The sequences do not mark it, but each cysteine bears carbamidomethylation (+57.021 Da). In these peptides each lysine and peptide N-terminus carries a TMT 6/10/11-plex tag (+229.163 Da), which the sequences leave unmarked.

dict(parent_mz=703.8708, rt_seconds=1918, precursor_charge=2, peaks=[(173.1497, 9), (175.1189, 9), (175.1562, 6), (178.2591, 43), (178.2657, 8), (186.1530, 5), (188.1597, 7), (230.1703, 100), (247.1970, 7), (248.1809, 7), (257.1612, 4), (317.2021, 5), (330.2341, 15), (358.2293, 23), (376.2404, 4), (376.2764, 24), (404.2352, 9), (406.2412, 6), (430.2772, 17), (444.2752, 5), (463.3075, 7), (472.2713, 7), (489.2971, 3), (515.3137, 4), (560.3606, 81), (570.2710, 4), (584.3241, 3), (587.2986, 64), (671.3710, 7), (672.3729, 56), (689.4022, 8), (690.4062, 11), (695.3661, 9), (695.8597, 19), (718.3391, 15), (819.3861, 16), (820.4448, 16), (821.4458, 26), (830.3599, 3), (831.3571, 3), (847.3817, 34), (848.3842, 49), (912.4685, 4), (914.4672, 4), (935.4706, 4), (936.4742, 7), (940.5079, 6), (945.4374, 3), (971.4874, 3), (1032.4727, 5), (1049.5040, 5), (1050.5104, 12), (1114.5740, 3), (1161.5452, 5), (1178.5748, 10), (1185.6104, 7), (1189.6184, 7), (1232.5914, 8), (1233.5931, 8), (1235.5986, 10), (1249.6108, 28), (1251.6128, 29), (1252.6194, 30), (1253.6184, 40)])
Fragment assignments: 376.2764 (y1 +K), 463.3075 (y2 +S), 560.3606 (y3 +P), 689.4022 (y4 +E), 820.4448 (y5 +M), 935.4706 (y6 +D), 1049.5040 (y7 +N), 358.2293 (b1 +Q), 472.2713 (b2 +N), 587.2986 (b3 +D), 718.3391 (b4 +M), 847.3817 (b5 +E), 672.3729 (y4-NH3), 570.2710 (b3-NH3), 830.3599 (b5-NH3), 330.2341 (a1), 444.2752 (a2), 819.3861 (a5), 230.1703 (intact tag), 831.3571 (b5-NH3 13C)
Assignment: QNDMEPSK
Probability correct: 99%
Mods: only the fixed ones
Calculated mass: 1405.7277 Da
Share of listed intensity explained: 49%
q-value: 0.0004

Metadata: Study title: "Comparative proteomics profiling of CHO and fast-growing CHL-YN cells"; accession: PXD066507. Taxonomy: Cricetulus griseus. Conditions of this sample: tmt channels: CHO-K1-IgG cells, CHL-YN-IgG cells, lung tissue (triplicates); fraction: 23. Peptides were generated by digestion with trypsin. Spectra were recorded on Orbitrap Fusion Lumos using HCD fragmentation.